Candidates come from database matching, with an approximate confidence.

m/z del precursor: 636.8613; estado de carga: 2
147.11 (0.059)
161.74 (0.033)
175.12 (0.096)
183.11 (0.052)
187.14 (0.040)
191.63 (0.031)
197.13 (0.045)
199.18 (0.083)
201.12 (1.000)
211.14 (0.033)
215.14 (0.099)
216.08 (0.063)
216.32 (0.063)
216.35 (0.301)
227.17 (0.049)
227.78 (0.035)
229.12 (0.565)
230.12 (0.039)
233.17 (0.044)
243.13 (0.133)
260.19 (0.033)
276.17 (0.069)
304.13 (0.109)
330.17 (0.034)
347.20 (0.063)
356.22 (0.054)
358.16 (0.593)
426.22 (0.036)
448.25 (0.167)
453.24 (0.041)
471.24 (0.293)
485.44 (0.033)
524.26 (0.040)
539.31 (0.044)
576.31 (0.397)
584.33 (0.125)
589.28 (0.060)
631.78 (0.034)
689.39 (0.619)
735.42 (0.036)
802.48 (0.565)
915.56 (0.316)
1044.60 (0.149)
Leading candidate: DLELLIQTATR (confident, 99%)
PTMs: none | Calculated mass: 1271.7085 Da | Precursor mass error: -0.4 ppm | Bond coverage: 9 of 10 | Source protein: Nucleobindin-1 (NUCB1, Q0P569) | Organism: Bos taurus | Precursor neutral mass: 1271.708 Da | Residues whose order the peaks leave open: D1-L2
Marked peaks: 175.12 (y1), 276.17 (y2), 347.20 (y3), 448.25 (y4), 576.31 (y5), 689.39 (y6), 802.48 (y7), 915.56 (y8), 1044.60 (y9), 229.12 (b2), 358.16 (b3), 471.24 (b4), 584.33 (b5), 201.12 (a2), 199.18 (internal LL-CO), 215.14 (internal LE-CO), 227.17 (internal LL), 243.13 (internal LE), 356.22 (internal LEL)

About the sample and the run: The sample analysed here came from Bos taurus. The sample: material: anterior pituitary; time: 21 weeks of age. Proteolytic enzyme: trypsin. The mass spectrometer used was Q Exactive HF, with HCD as the fragmentation method.